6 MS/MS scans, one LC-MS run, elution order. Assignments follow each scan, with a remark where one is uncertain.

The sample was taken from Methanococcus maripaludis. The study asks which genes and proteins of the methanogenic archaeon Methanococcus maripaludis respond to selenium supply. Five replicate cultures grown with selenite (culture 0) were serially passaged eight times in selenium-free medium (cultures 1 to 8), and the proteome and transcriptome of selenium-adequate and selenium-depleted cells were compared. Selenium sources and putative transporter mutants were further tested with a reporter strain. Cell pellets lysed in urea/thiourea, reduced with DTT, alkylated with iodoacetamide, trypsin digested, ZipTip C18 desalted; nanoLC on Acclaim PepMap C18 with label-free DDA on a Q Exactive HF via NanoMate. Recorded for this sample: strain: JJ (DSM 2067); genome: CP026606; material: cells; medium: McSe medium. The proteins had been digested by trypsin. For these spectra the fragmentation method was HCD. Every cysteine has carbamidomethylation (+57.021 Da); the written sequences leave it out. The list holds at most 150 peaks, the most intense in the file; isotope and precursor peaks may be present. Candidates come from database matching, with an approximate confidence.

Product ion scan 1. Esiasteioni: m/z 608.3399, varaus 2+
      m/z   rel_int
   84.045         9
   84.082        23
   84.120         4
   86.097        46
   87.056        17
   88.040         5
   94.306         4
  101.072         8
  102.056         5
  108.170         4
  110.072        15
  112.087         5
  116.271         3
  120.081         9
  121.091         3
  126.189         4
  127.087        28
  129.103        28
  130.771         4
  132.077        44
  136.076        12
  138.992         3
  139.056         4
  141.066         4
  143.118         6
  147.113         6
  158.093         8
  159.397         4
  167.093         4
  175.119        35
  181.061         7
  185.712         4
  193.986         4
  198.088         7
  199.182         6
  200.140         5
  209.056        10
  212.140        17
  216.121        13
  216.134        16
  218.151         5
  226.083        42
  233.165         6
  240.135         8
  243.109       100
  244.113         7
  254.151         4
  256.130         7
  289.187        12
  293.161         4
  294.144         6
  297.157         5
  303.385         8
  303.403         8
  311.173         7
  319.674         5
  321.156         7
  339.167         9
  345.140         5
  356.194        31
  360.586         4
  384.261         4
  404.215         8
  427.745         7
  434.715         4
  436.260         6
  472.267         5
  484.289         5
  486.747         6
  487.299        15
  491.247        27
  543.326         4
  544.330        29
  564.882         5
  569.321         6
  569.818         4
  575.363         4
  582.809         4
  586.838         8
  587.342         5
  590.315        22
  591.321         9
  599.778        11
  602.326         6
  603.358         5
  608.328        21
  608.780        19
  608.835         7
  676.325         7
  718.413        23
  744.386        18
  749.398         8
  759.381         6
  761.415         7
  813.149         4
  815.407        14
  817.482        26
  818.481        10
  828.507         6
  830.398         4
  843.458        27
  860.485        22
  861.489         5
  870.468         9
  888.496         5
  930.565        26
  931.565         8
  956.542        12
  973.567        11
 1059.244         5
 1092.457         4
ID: NQIVK[Carbamyl]VSDAAK
Confidence: good
Other contenders: none
Protein's organism: Methanococcus maripaludis
Fragment annotation: 84.045 (immonium Q-NH3); 84.082 (immonium K-NH3); 86.097 (immonium L/I); 87.056 (a1); 88.040 (immonium D); 101.072 (immonium Q); 129.103 (y1-H2O); 147.113 (y1); 200.140 (y2-H2O); 218.151 (y2); 226.083 (b2-NH3); 243.109 (b2); 244.113 (b2 isotope); 289.187 (y3); 339.167 (b3-NH3); 345.140 (internal SDAA); 356.194 (b3); 384.261 (internal IVK[Carbamyl]); 404.215 (y4); 491.247 (y5); 590.315 (y6); 591.321 (y6 isotope); 744.386 (y7-NH3); 761.415 (y7); 843.458 (y8-NH3); 860.485 (y8); 861.489 (y8 isotope); 956.542 (y9-NH3); 973.567 (y9)

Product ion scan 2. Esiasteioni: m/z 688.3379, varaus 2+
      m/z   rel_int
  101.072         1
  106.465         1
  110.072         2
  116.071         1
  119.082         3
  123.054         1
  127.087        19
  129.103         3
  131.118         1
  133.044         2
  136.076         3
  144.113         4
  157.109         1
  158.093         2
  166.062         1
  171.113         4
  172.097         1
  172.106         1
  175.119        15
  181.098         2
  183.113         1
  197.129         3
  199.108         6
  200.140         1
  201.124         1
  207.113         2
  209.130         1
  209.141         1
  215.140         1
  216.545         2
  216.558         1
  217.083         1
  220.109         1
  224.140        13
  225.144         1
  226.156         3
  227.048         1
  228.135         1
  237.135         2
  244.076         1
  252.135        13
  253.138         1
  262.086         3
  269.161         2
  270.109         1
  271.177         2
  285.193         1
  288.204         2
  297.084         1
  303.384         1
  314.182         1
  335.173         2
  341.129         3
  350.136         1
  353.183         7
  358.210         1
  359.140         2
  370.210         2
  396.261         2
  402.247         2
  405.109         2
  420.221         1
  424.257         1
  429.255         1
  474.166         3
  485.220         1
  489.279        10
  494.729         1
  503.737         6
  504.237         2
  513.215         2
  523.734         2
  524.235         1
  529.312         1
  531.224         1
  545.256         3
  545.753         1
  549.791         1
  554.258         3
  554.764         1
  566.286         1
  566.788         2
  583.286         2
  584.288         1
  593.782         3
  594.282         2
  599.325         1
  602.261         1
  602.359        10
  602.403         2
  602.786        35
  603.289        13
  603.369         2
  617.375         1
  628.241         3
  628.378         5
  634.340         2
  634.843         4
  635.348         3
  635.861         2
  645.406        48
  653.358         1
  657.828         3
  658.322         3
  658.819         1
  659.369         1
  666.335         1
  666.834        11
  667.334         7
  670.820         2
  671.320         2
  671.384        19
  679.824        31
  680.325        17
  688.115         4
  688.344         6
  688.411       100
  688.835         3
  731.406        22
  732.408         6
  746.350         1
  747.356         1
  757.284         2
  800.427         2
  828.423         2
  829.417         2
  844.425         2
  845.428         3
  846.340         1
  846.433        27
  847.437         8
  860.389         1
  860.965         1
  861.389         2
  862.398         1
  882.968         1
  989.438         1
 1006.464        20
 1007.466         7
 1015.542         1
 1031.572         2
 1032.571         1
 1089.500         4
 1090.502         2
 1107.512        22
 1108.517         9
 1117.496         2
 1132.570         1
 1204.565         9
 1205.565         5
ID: K[Carbamyl]PTCDEISNIR
Confidence: good
Other contenders: none
Fragment annotation: 133.044 (immonium C(cam)); 144.113 (a1); 157.109 (y1-H2O); 158.093 (y1-NH3); 171.113 (internal PT-CO); 175.119 (y1); 181.098 (internal PT-H2O); 183.113 (internal IS-H2O); 199.108 (internal PT); 200.140 (internal NI-CO); 201.124 (internal IS); 228.135 (internal NI); 244.076 (internal TC-H2O); 252.135 (b2-NH3); 253.138 (b2-NH3 isotope); 262.086 (internal TC); 269.161 (b2); 271.177 (y2-NH3); 288.204 (y2); 341.129 (internal PTC-H2O); 353.183 (b3-NH3); 359.140 (internal PTC); 370.210 (b3); 402.247 (y3); 405.109 (internal CDE); 474.166 (internal PTCD); 489.279 (y4); 494.729 (y8-H2O++); 503.737 (y8++); 504.237 (y8++ isotope); 513.215 (b4-NH3); 545.256 (y9-H2O++); 545.753 (y9-H2O++ isotope); 554.258 (y9++); 554.764 (y9++ isotope); 593.782 (y10-H2O++); 594.282 (y10-H2O++ isotope); 602.359 (y5); 602.786 (y10++); 603.289 (y10++ isotope); 628.241 (b5-NH3); 679.824 (parent-NH3++); 680.325 (parent-NH3++ isotope); 731.406 (y6); 732.408 (y6 isotope); 757.284 (b6-NH3); 828.423 (y7-H2O); 846.433 (y7); 847.437 (y7 isotope); 989.438 (y8-NH3); 1006.464 (y8); 1007.466 (y8 isotope); 1089.500 (y9-H2O); 1090.502 (y9-H2O isotope); 1107.512 (y9); 1108.517 (y9 isotope); 1204.565 (y10); 1205.565 (y10 isotope)

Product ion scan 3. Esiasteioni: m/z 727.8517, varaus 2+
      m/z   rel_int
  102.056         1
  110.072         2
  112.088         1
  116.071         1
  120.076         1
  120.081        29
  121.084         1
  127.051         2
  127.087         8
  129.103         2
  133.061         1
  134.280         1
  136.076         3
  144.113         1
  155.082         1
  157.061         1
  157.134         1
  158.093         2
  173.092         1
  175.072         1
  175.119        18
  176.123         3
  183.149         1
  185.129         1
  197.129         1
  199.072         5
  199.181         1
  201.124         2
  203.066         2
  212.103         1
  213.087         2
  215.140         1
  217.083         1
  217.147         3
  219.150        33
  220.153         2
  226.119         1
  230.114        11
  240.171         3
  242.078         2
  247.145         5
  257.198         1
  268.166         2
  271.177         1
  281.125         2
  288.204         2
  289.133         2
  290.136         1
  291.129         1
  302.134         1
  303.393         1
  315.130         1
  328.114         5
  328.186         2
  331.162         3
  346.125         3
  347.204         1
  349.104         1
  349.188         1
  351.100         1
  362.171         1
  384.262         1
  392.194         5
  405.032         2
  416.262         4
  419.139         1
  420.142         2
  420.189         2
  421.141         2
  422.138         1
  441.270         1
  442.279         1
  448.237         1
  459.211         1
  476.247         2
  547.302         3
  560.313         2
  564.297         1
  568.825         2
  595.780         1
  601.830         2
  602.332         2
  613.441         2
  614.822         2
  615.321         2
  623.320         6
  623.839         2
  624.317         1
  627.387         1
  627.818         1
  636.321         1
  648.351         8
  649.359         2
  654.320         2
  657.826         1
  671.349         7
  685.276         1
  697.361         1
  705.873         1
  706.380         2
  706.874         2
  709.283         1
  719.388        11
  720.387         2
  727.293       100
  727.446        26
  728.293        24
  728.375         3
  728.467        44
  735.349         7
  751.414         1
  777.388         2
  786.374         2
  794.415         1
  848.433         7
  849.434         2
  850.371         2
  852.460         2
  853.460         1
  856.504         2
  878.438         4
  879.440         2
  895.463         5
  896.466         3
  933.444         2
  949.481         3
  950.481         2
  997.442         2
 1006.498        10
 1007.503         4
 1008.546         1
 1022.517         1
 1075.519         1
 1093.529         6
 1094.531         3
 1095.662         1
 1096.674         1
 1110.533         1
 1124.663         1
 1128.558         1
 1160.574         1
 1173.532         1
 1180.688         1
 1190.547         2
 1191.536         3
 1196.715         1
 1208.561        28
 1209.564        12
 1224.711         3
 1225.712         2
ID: FVN[Deamidated]SGTEATMGAIR
Confidence: firm
Other contenders: none
Protein's organism: Methanococcus maripaludis
Fragment annotation: 102.056 (immonium E); 112.088 (immonium R-NH3); 120.081 (immonium F); 121.084 (immonium F isotope); 155.082 (internal AT-H2O); 157.134 (internal AI-CO); 158.093 (y1-NH3); 173.092 (internal AT); 175.072 (internal N[Deamidated]S-CO); 175.119 (y1); 176.123 (y1 isotope); 185.129 (internal AI); 203.066 (internal N[Deamidated]S); 219.150 (a2); 220.153 (a2 isotope); 247.145 (b2); 271.177 (y2-NH3); 288.204 (y2); 302.134 (internal VN[Deamidated]S); 362.171 (b3); 416.262 (y4); 547.302 (y5); 595.780 (y12-H2O++); 648.351 (y6); 649.359 (y6 isotope); 654.320 (y13++); 719.388 (y7); 720.387 (y7 isotope); 848.433 (y8); 849.434 (y8 isotope); 949.481 (y9); 950.481 (y9 isotope); 1006.498 (y10); 1007.503 (y10 isotope); 1075.519 (y11-H2O); 1093.529 (y11); 1094.531 (y11 isotope); 1190.547 (y12-H2O); 1191.536 (y12-NH3); 1208.561 (y12); 1209.564 (y12 isotope)

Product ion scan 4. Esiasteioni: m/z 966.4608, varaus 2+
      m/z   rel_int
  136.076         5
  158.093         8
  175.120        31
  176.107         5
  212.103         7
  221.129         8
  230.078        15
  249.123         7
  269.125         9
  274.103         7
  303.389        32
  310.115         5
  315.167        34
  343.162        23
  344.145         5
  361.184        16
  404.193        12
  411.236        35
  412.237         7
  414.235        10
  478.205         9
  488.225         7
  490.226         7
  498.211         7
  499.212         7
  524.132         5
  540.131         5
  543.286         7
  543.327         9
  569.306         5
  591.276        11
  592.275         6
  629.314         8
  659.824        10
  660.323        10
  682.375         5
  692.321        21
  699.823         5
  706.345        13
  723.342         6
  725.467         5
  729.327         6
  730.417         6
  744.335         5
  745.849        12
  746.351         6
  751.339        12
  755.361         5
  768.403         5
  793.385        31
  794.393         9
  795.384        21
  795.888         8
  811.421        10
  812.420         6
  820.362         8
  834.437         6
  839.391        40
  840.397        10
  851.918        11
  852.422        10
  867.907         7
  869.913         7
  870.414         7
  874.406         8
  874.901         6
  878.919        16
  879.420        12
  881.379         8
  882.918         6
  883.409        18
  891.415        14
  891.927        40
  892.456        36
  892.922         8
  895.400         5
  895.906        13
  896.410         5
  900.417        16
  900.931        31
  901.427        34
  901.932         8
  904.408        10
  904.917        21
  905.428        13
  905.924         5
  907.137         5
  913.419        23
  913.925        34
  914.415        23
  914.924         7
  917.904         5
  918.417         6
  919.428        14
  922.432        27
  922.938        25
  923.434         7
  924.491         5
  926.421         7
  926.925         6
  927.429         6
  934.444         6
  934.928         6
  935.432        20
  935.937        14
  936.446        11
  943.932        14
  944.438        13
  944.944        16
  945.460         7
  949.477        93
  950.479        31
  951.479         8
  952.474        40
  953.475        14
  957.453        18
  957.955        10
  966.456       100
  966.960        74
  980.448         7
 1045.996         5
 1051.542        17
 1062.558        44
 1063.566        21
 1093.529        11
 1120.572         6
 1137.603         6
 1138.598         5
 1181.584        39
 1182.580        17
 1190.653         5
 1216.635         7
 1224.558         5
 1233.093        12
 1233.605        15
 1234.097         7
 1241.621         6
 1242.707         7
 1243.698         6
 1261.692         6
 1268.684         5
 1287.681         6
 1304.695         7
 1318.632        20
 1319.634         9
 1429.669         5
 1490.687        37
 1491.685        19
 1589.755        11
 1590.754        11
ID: no confident match

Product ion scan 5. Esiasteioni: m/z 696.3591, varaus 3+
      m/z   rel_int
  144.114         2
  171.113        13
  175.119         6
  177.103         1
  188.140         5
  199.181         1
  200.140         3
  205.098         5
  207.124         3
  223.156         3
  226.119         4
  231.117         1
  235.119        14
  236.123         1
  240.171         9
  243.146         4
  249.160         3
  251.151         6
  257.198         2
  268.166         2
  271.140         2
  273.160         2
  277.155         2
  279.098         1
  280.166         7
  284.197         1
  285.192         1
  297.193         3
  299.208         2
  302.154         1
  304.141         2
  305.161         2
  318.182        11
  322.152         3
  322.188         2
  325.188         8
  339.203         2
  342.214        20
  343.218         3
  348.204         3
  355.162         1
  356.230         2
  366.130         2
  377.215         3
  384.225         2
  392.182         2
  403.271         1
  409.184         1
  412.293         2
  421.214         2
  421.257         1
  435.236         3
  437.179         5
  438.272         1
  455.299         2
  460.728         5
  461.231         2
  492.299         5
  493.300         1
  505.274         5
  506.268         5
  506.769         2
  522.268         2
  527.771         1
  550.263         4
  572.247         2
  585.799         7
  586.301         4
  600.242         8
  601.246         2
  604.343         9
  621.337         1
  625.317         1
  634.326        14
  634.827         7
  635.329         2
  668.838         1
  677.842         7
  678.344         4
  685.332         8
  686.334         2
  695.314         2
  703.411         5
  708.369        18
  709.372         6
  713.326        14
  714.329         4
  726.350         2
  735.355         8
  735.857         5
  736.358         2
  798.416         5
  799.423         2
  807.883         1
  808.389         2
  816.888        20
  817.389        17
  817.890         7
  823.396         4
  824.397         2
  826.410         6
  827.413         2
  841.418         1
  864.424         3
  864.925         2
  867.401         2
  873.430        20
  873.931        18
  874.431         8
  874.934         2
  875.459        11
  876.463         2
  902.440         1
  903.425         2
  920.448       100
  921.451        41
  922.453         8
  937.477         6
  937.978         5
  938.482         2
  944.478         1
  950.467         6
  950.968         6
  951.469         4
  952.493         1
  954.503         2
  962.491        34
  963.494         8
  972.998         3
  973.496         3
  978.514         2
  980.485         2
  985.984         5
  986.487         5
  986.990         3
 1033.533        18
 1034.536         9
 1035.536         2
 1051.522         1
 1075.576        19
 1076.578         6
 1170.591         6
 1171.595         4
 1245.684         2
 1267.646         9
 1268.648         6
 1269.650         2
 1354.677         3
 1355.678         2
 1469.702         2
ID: VAK[Carbamyl]LYDSPHLPDSEAVFR
Confidence: good
Other contenders: none
Protein's organism: Methanococcus maripaludis
Fragment annotation: 171.113 (b2); 175.119 (y1); 207.124 (internal PH-CO); 223.156 (internal HL-CO); 235.119 (internal PH); 236.123 (internal PH isotope); 243.146 (internal AK[Carbamyl]); 249.160 (internal LY-CO); 251.151 (internal HL); 257.198 (internal K[Carbamyl]L-CO); 277.155 (internal LY); 279.098 (internal YD); 285.192 (internal K[Carbamyl]L); 304.141 (internal SPH-H2O); 305.161 (y2-NH3); 318.182 (internal AVF); 322.152 (internal SPH); 322.188 (y2); 325.188 (b3-NH3); 342.214 (b3); 343.218 (b3 isotope); 348.204 (internal PHL); 356.230 (internal AK[Carbamyl]L); 366.130 (internal YDS); 392.182 (internal LYD); 421.257 (y3); 435.236 (internal SPHL); 437.179 (internal DSPH); 438.272 (b4-NH3); 455.299 (b4); 460.728 (y8++); 461.231 (y8++ isotope); 527.771 (b9++); 585.799 (y10++); 586.301 (y10++ isotope); 621.337 (y5); 625.317 (y11-H2O++); 634.326 (y11++); 634.827 (y11++ isotope); 635.329 (y11++ 2nd isotope); 668.838 (y12-H2O++); 677.842 (y12++); 678.344 (y12++ isotope); 708.369 (y6); 709.372 (y6 isotope); 726.350 (y13-H2O++); 735.355 (y13++); 735.857 (y13++ isotope); 736.358 (y13++ 2nd isotope); 807.883 (y14-H2O++); 808.389 (y14-H2O++ isotope); 816.888 (y14++); 817.389 (y14++ isotope); 817.890 (y14++ 2nd isotope); 823.396 (y7); 824.397 (y7 isotope); 864.424 (y15-H2O++); 864.925 (y15-H2O++ isotope); 873.430 (y15++); 873.931 (y15++ isotope); 874.431 (y15++ 2nd isotope); 874.934 (y15++ 3rd isotope); 902.440 (y8-H2O); 903.425 (y8-NH3); 920.448 (y8); 921.451 (y8 isotope); 922.453 (y8 2nd isotope); 950.467 (y16-NH3++); 950.968 (y16-NH3++ isotope); 951.469 (y16-NH3++ 2nd isotope); 985.984 (y17-NH3++); 986.487 (y17-NH3++ isotope); 986.990 (y17-NH3++ 2nd isotope); 1033.533 (y9); 1034.536 (y9 isotope); 1035.536 (y9 2nd isotope); 1170.591 (y10); 1171.595 (y10 isotope); 1267.646 (y11); 1268.648 (y11 isotope); 1269.650 (y11 2nd isotope); 1354.677 (y12); 1355.678 (y12 isotope); 1469.702 (y13)

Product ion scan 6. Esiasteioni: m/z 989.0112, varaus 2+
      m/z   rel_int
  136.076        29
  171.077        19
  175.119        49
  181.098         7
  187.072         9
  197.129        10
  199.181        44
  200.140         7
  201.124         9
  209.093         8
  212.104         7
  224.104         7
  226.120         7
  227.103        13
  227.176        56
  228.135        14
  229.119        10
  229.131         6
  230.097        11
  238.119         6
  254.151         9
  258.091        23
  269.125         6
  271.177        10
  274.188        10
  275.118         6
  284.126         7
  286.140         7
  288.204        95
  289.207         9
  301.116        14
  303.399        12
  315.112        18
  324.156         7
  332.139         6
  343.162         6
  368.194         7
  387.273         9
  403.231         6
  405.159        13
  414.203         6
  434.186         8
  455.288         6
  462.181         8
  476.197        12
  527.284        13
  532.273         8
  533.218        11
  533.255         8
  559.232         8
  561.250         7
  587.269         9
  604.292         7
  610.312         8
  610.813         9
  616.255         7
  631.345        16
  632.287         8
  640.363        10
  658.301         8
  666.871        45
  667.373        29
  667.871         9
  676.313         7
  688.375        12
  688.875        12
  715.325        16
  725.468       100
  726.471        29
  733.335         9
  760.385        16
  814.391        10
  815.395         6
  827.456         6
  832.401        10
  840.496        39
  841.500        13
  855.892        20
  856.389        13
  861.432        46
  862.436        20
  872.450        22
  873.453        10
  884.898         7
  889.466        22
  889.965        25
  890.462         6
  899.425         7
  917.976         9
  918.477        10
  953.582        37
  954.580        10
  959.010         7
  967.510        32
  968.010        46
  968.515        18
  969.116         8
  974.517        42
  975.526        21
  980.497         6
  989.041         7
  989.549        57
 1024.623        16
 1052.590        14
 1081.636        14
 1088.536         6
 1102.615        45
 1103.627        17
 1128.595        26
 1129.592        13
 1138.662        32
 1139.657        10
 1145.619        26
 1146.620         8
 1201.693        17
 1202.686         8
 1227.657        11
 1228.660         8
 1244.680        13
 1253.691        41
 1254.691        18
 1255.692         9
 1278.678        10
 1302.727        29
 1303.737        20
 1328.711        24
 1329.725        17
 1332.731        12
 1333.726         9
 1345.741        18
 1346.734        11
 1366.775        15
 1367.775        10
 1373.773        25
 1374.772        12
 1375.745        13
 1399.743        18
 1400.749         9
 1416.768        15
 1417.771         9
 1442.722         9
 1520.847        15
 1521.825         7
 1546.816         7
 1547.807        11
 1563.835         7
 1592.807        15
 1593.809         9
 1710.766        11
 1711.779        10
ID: VGPCFATVK[Carbamyl]ITEVEDIR
Confidence: good
Other contenders: none
Protein's organism: Methanococcus maripaludis
Fragment annotation: 175.119 (y1); 254.151 (b3); 271.177 (y2-NH3); 288.204 (y2); 289.207 (y2 isotope); 315.112 (internal GPC); 403.231 (y3); 405.159 (internal PCF); 462.181 (internal GPCF); 476.197 (internal PCFA); 532.273 (y4); 533.255 (a5); 561.250 (b5); 604.292 (a6); 631.345 (y5); 632.287 (b6); 676.313 (internal PCFATV); 715.325 (b7-H2O); 733.335 (b7); 760.385 (y6); 814.391 (b8-H2O); 815.395 (b8-H2O isotope); 832.401 (b8); 861.432 (y7); 862.436 (y7 isotope); 974.517 (y8); 975.526 (y8 isotope); 980.497 (parent-NH3++); 1128.595 (y9-NH3); 1129.592 (y9-NH3 isotope); 1145.619 (y9); 1146.620 (y9 isotope); 1227.657 (y10-NH3); 1228.660 (y10-NH3 isotope); 1244.680 (y10); 1328.711 (y11-NH3); 1329.725 (y11-NH3 isotope); 1345.741 (y11); 1346.734 (y11 isotope); 1399.743 (y12-NH3); 1400.749 (y12-NH3 isotope); 1416.768 (y12); 1417.771 (y12 isotope); 1546.816 (y13-NH3); 1547.807 (y13-NH3 isotope); 1563.835 (y13)